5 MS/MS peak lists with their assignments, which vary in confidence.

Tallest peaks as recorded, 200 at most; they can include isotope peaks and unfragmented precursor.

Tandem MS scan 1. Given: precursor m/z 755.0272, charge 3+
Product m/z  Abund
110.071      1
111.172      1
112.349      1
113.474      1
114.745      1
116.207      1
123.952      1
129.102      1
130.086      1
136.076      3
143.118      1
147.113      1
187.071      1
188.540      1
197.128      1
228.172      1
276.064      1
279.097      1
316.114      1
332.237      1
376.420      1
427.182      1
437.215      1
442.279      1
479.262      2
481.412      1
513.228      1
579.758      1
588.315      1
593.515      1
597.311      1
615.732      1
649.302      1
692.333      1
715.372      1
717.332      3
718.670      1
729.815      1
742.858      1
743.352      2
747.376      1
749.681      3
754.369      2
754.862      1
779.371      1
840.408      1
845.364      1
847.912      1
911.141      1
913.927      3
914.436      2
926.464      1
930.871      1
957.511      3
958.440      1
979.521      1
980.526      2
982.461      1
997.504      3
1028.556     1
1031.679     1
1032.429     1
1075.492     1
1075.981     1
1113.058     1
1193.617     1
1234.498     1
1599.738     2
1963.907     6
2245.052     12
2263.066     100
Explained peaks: 147.113: y1 +K, 958.440: y8, 1599.738: y14, 913.927: y16++ +NI, 1963.907: y17 +H, 982.461: y17++, 1075.492: y19++ +GE, 717.332: y19+++, 437.215: b4, 129.102: y1-H2O, 130.086: y1-NH3, 847.912: y15-H2O++, 143.118: a2, 2263.066: prec, 110.071: immonium H, 914.436: y16++ 13C
Hits:
1. LGEHNIEVLEGNEQFINAAK and a calcium ion in place of two protons (+37.947 Da), position not fixed by the fragments [40%]

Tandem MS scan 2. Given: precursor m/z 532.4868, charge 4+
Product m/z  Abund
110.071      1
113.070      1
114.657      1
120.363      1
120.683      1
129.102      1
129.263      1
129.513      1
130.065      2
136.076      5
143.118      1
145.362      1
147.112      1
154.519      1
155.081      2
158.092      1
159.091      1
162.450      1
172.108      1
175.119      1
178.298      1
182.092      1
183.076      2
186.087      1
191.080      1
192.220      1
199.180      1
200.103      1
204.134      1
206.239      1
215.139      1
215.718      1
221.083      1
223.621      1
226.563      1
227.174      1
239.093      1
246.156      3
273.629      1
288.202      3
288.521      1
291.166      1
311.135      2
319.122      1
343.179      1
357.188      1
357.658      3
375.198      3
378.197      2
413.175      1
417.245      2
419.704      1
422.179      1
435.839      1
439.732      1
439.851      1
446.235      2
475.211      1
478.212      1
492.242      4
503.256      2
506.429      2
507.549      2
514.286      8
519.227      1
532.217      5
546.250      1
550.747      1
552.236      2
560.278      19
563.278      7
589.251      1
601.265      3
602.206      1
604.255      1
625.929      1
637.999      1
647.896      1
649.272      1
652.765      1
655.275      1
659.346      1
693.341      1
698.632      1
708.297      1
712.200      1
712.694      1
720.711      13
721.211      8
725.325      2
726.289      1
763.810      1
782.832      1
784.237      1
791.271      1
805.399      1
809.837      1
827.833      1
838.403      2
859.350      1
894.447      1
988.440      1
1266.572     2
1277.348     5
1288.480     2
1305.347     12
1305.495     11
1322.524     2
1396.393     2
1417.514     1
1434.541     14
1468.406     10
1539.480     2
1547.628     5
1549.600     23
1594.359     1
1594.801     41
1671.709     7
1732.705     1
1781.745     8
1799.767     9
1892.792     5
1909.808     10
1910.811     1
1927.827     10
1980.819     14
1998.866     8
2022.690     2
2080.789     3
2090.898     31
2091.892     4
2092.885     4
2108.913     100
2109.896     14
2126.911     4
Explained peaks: 147.112: y1 +K, 204.134: y2 +G, 291.166: y3 +S, 378.197: y4 +S, 492.242: y5 +N, 563.278: y6 +A, 805.399: y8 +EI, 1671.709: y15, 1799.767: y16 +Q, 1927.827: y17 +Q, 1998.866: y18 +A, 200.103: b2 +QA, 604.255: b10++, 1322.524: b11 +D, 726.289: b12++ +E, 782.832: b13++ +I, 1980.819: b18, 129.102: y1-H2O, 475.211: y5-NH3, 546.250: y6-NH3, 273.629: y6-NH3++, 1781.745: y16-H2O, 1909.808: y17-H2O, 182.092: b2-H2O, 183.076: b2-NH3, 311.135: b3-NH3, 1305.495: b11-NH3, 652.765: b11-H2O++, 1434.541: b12-NH3, 1547.628: b13-NH3, 809.837: b14-NH3++, 1732.705: b15-NH3, 172.108: a2, 2126.911: prec, 1910.811: y17-H2O 13C
Hits:
1. QAQQERDELADEIANSSGK + a calcium ion in place of two protons (+37.947 Da) (site open) [90%]

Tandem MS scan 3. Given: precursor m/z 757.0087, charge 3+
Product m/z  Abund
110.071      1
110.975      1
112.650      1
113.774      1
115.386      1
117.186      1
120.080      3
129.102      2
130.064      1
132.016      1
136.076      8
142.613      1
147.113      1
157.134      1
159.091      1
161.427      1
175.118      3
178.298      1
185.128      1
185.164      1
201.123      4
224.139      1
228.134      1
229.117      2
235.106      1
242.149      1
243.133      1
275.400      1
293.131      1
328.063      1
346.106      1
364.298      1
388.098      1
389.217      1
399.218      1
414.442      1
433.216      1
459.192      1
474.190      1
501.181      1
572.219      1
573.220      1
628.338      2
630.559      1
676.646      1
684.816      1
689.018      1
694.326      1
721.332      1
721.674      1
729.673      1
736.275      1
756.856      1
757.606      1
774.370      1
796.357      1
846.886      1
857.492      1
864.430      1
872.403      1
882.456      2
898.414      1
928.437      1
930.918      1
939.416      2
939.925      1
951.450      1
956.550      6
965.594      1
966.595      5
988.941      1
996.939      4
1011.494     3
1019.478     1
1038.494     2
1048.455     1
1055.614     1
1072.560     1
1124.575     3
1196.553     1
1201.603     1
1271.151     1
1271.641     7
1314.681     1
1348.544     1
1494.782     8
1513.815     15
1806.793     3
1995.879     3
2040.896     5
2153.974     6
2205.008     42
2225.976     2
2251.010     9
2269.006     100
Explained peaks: 175.118: y1 +R, 796.357: y15++, 846.886: y16++ +T, 1806.793: y17 +N, 939.416: y18++ +A, 2040.896: y19 +Y, 2153.974: y20 +L, 229.117: b2 +DL, 201.123: a2, 2269.006: prec, 136.076: immonium Y, 939.925: y18++ 13C
Hits:
1. DLYANTVLSGGTTM[Oxidation]YPGIADR with a calcium ion in place of two protons (+37.947 Da); the site is not settled [35%]

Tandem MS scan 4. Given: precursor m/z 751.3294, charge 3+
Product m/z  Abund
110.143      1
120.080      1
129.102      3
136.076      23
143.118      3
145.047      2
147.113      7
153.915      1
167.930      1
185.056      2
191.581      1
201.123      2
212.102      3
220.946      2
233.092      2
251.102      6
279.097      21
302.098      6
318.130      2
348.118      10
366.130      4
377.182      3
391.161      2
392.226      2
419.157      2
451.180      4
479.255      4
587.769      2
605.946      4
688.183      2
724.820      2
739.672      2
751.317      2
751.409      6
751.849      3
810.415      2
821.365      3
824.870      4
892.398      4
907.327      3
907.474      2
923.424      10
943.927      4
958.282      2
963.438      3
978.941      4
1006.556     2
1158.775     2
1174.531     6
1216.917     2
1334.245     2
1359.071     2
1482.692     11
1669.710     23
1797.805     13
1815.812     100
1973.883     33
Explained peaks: 147.113: y1 +K, 821.365: y8, 892.398: y9 +A, 963.438: y10 +A, 1174.531: y12 +PN, 587.769: y12++, 302.098: b3 +DDA, 907.327: b8, 129.102: y1-H2O, 120.080: immonium F
Hits:
1. DDAVFDDEVAPNAASDNASAEK isolated at M+1 [90%]
Modified residues: none; Intensity explained: 10%; Residues the ladder does not order: D1-A3, V4-E8, V9-A10, P11-N12, S15-E21

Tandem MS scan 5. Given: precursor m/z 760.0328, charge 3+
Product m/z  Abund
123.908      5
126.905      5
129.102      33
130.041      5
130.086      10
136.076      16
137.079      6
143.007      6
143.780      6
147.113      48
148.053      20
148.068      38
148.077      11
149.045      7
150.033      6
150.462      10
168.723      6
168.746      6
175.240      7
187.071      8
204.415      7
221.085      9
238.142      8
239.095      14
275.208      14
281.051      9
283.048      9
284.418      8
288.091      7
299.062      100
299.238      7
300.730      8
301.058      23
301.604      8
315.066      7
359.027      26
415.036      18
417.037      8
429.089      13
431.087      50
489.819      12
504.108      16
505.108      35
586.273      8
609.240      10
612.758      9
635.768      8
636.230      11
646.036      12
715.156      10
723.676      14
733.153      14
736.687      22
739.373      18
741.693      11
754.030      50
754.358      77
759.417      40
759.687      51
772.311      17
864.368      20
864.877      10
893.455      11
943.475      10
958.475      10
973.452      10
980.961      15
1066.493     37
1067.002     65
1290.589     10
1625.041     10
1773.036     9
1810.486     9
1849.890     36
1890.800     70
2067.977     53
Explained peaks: no ion series assigned
Hits: no reliable match

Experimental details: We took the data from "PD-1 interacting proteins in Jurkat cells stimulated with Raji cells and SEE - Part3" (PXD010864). Sample species: Homo sapiens. Affinity purification-mass spectrometry of Twin-Strep-tagged PD-1 expressed in Jurkat T cells to define the PD-1 interactome after contact with Raji B cells, with or without PD-L1 and the superantigen SEE. Cells were lysed before or 2 and 5 min after contact, with untagged PD-1 Jurkat cells as specificity controls, in three biological replicates. The runs here are peak lists from data-dependent runs used for spectral library building. The protein sample was treated with trypsin for digestion. Spectra were acquired on Orbitrap Fusion Lumos. Where isotope peaks gave a fragment's charge, it was converted to its singly charged m/z.